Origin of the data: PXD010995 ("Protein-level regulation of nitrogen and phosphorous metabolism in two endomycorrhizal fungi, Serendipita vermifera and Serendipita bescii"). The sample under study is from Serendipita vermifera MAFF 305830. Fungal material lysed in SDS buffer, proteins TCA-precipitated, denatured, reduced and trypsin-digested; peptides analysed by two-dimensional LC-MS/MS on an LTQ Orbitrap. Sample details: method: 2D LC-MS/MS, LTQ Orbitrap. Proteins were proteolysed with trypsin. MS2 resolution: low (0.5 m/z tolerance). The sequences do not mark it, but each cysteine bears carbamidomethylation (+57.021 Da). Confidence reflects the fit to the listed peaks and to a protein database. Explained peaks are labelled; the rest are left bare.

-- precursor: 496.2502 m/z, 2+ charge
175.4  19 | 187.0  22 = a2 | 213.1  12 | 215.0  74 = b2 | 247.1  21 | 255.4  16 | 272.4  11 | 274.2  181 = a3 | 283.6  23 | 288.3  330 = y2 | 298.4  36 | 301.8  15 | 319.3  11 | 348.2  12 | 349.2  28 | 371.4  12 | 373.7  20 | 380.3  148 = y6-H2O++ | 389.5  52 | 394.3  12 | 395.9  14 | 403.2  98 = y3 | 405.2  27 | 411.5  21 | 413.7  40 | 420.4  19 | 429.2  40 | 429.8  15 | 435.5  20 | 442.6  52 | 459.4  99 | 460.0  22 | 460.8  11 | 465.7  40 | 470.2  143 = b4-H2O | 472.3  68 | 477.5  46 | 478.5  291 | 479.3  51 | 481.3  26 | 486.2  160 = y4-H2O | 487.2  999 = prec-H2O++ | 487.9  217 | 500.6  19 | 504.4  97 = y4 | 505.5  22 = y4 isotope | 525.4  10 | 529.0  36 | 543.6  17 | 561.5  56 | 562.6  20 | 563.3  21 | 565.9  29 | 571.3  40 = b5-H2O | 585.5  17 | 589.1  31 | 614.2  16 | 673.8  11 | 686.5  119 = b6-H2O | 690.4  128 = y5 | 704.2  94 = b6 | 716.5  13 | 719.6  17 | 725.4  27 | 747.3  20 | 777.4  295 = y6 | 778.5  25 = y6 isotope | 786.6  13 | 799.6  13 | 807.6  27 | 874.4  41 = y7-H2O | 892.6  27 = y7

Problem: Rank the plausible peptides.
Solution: VDSWTDIR
P(correct): 0.99

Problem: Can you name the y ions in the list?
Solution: y2, y3, y4, y5, y6 and y7.